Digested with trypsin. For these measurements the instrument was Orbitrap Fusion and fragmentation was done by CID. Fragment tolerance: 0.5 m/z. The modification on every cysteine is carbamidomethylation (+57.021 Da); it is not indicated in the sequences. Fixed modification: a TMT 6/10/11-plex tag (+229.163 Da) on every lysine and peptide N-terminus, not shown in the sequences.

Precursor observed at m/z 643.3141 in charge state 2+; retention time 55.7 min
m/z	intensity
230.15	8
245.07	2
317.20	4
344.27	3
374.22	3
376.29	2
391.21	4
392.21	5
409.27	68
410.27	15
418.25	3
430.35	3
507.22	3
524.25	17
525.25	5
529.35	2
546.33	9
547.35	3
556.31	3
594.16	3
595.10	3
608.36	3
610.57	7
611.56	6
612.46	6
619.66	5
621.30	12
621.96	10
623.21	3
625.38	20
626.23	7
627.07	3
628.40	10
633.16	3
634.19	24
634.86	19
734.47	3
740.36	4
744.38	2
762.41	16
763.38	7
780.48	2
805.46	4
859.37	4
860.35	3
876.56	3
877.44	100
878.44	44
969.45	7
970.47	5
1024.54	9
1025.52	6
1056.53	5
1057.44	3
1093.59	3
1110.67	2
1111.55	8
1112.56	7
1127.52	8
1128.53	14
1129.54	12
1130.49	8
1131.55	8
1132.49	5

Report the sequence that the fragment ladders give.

Precursor m/z = 643.3141, charge = 2+, neutral mass = 1284.614 Da.

Take water plus a proton (19.018) as the start and read the y series from the C-terminus:
y 409.27: +390.25 = an open gap
y 524.25: +114.98 = D
y 740.36: +216.11 = perhaps D + T, or E + S (order unknown)
y 969.45: +229.09 = perhaps D + N, or Q + T (order unknown)
The last y ion falls 316.17 short of MH+, which corresponds to S with the terminal +229.16

b ions read from the N-terminal end; the starting point is a proton (1.007):
b1 317.20: +316.19 = S with the terminal +229.16
b2 418.25: +101.05 = T
b3 546.33: +128.08 = Q
b5 762.41: +216.08 = perhaps D + T, or E + S (order unknown)
b6 877.44: +115.03 = D
b7 1024.54: +147.10 = F
b8 1111.55: +87.01 = S
The gap from the last b ion to the whole peptide (MH+, less water) is 156.06, which corresponds to R

Reading, N- to C-terminus: STQ<216.08>DFSR (unresolved stretches are given as masses).

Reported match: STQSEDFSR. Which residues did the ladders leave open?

216.08 = SE (calculated 216.075)
Total: 1284.615 Da calculated, 1284.614 Da from the precursor.

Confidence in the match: secure
Labelled peaks:
409.27: y3
524.25: y4
740.36: y6
969.45: y8
317.20: b1
418.25: b2
546.33: b3
762.41: b5
877.44: b6
1024.54: b7
1111.55: b8
245.07: y2-17
391.21: y3-18
392.21: y3-17
507.22: y4-17
529.35: b3-17
744.38: b5-18
859.37: b6-18
1093.59: b8-18
634.19: precursor-18^2
410.27: y3+i
525.25: y4+i
547.35: b3+i
763.38: b5+i
878.44: b6+i
970.47: y8+i
1025.52: b7+i
1112.56: b8+i